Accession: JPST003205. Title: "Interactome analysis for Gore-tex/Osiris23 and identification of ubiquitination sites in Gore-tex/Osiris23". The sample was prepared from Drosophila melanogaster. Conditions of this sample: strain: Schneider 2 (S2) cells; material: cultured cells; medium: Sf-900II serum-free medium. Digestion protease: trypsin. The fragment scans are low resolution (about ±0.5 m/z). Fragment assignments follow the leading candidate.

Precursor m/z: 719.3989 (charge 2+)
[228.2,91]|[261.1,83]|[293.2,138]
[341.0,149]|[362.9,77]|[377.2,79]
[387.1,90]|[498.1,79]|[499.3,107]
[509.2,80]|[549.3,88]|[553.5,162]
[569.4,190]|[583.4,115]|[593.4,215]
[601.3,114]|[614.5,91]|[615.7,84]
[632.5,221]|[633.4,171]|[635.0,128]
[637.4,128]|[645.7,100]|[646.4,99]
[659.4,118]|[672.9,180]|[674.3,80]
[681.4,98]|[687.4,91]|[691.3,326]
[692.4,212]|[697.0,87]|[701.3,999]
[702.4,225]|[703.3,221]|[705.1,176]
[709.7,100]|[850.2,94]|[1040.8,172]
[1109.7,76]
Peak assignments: no ion series assigned
ID: no reliable match
Neutral mass: 1436.783 Da